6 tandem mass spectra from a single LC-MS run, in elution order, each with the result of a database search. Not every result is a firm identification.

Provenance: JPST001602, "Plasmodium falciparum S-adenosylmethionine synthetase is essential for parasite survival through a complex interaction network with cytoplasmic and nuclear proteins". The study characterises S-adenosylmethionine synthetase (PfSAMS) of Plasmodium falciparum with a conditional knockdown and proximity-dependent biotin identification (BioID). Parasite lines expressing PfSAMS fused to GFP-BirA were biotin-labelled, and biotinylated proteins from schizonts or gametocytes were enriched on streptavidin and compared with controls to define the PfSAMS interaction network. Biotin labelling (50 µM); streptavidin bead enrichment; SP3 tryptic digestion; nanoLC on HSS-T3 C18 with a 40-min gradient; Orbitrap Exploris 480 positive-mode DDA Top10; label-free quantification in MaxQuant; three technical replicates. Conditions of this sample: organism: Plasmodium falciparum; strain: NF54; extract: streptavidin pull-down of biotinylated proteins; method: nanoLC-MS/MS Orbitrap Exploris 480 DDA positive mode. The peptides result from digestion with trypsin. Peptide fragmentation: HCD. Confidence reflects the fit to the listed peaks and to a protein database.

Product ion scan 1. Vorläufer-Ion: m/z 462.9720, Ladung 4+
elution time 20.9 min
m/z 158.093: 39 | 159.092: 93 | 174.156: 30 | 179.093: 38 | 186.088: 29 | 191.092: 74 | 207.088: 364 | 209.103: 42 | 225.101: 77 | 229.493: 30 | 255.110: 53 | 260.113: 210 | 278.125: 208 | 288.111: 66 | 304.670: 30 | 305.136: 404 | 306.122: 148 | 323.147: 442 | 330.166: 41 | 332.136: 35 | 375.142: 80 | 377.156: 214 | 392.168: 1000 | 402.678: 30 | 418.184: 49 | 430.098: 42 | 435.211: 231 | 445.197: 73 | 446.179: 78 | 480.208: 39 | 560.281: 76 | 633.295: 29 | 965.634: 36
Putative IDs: unidentified

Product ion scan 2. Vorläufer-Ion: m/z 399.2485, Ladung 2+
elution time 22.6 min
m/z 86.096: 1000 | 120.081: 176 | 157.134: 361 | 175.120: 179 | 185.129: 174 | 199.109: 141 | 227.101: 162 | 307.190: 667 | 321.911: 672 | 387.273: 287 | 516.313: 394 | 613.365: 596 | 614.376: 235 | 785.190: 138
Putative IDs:
#1 IAPEVLR [75%]
Explained peaks: {"immonium L/I": 86.096, "a2+": 157.134, "y1+": 175.120, "b2+": 185.129, "y5++": 307.190, "y3+": 387.273, "y4+": 516.313, "y5+": 613.365}

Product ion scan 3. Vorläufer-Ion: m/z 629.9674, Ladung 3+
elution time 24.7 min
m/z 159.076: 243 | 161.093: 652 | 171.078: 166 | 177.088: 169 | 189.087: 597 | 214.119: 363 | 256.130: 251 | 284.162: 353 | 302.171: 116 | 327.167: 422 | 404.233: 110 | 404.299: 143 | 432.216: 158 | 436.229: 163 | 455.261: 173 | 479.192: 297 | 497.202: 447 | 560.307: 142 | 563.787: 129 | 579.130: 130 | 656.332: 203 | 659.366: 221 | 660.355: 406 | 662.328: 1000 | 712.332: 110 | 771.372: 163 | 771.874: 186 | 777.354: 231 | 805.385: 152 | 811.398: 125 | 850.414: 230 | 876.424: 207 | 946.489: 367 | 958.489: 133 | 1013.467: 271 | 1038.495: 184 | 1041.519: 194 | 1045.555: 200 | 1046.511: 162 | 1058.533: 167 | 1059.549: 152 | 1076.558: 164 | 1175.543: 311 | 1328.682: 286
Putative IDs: not identified

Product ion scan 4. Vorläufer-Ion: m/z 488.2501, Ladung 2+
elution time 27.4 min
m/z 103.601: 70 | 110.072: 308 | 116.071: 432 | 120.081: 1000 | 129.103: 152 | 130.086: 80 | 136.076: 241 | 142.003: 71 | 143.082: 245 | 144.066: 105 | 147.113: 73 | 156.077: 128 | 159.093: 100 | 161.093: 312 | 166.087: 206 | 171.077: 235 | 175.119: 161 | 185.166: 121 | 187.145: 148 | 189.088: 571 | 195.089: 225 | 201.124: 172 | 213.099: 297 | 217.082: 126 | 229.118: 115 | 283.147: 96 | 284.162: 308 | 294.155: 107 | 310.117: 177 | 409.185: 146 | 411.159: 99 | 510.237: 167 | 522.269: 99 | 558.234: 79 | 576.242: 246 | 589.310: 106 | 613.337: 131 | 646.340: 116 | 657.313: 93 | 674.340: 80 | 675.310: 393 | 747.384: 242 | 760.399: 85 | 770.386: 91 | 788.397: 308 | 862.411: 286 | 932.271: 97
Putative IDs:
#1 IDTGWLDR [85%]
Explained peaks: {"immonium W": 159.093, "y1+": 175.119, "a2+": 201.124, "b2+": 229.118, "y4+": 589.310, "y5+": 646.340, "y6+": 747.384, "y7+": 862.411}

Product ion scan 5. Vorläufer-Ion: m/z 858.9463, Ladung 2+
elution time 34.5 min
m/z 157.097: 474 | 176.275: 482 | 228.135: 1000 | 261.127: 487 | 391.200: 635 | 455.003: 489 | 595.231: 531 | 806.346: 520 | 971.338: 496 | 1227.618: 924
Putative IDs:
#1 GVAYVEFYTQEAVIK [80%]
Explained peaks: {"b2+": 157.097, "b3+": 228.135, "b4+": 391.200, "y10+": 1227.618}

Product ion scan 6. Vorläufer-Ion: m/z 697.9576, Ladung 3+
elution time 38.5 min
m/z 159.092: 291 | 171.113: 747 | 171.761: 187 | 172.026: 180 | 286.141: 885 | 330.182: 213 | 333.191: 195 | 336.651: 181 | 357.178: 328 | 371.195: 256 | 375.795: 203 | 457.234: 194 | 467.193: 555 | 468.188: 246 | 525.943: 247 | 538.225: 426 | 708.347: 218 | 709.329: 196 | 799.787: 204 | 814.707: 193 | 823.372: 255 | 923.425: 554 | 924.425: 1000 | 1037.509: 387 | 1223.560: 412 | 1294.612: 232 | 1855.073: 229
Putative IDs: unidentified